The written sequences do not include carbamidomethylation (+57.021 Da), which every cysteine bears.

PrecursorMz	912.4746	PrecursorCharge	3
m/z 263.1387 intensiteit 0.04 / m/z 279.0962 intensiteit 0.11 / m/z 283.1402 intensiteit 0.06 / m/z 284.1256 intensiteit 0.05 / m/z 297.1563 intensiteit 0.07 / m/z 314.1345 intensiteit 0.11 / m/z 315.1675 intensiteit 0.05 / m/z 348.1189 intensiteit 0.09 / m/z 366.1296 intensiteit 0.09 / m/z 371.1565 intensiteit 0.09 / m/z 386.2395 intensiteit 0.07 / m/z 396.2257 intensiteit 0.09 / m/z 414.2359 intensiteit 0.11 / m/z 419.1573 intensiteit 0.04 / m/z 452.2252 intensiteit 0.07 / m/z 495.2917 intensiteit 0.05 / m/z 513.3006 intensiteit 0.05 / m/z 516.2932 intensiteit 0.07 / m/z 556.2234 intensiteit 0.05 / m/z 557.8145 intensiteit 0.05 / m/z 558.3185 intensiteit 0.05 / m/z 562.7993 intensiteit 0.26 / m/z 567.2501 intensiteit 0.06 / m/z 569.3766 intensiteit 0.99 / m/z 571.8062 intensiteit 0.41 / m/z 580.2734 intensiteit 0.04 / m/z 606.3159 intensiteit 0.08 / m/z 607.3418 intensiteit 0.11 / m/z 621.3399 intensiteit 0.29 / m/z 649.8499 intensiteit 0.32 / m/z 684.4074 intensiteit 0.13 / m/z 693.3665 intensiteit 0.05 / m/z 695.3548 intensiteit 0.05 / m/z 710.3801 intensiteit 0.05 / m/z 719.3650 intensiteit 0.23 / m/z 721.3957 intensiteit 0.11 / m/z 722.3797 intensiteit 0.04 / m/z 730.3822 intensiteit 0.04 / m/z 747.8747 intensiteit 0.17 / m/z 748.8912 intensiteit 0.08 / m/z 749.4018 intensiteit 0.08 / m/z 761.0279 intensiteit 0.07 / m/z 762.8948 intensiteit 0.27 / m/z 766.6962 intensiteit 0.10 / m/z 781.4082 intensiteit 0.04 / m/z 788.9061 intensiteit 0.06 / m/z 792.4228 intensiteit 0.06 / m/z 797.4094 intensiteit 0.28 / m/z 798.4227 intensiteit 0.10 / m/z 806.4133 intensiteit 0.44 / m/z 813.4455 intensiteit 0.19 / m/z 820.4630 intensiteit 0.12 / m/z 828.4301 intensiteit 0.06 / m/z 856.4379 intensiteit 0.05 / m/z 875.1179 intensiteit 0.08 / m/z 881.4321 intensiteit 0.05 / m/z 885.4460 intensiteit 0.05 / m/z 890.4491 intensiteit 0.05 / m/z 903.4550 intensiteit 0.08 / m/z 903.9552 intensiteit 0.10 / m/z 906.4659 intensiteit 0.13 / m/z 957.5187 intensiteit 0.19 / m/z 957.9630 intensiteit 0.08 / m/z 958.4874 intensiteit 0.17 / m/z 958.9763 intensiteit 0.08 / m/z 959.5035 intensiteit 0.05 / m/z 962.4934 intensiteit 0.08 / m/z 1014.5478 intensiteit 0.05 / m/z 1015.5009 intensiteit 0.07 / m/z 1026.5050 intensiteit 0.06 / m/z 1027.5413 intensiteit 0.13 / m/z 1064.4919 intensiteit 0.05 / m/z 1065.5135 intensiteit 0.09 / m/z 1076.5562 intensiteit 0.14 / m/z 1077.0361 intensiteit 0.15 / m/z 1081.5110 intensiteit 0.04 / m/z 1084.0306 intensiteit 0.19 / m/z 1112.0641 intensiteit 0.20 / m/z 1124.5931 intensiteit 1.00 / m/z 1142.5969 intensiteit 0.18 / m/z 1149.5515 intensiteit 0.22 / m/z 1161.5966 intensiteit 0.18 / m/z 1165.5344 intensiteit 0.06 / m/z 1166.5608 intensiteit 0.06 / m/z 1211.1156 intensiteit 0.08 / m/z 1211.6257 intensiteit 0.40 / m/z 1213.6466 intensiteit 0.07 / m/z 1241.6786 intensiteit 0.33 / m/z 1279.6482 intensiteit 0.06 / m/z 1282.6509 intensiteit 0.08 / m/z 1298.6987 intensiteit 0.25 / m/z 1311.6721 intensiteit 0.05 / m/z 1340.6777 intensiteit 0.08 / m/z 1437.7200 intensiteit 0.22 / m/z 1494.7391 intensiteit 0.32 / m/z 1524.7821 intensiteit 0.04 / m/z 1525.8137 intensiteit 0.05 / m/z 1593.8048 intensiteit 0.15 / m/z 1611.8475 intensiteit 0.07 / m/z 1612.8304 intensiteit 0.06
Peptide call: LGGSVVAHVHGQVGPESPDVEDPALLR [99%]
Modifications: none; Elemental formula: C119H191N35O39; Explained intensity: 75%; Protein: Phosphoribosylformylglycinamidine synthase (purL, Q1D9V4); Measured neutral mass: 2734.402 Da; Residues whose order the peaks leave open: G2-S4, D19-V20, P23-R27
Interpreted peaks: 569.3766: y(5), 684.4074: y(6) +D, 813.4455: y(7) +E, 1027.5413: y(9) +DV, 1124.5931: y(10) +P, 562.7993: y(10)++, 1211.6257: y(11) +S, 606.3159: y(11)++, 1340.6777: y(12) +E, 1437.7200: y(13) +P, 719.3650: y(13)++, 1494.7391: y(14) +G, 747.8747: y(14)++, 1593.8048: y(15) +V, 797.4094: y(15)++, 958.4874: y(18)++ +HGQ, 1076.5562: y(20)++ +HV, 1112.0641: y(21)++ +A, 1161.5966: y(22)++ +V, 1211.1156: y(23)++ +V, 1311.6721: y(26)++ +GGS, 315.1675: b(4), 414.2359: b(5) +V, 513.3006: b(6) +V, 721.3957: b(8) +AH, 820.4630: b(9) +V, 957.5187: b(10) +H, 1014.5478: b(11) +G, 1142.5969: b(12) +Q, 571.8062: b(12)++, 1241.6786: b(13) +V, 621.3399: b(13)++, 1298.6987: b(14) +G, 649.8499: b(14)++, 1524.7821: b(16) +PE, 762.8948: b(16)++, 1611.8475: b(17) +S, 806.4133: b(17)++, 1026.5050: b(21)++, 1084.0306: b(22)++ +D, 788.9061: y(15)-NH3++, 881.4321: y(17)-NH3++, 297.1563: b(4)-H2O, 396.2257: b(5)-H2O, 495.2917: b(6)-H2O, 903.4550: b(19)-H2O++, 903.9552: b(19)-NH3++, 386.2395: a(5), 906.4659: prec-H2O+++, 284.1256: internal GPE, 314.1345: internal PES, 371.1565: internal GPES, 556.2234: internal PDVED

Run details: The sample derives from Myxococcus xanthus. Digestion was done with trypsin. Spectra were recorded on Orbitrap Exploris 480 using HCD fragmentation.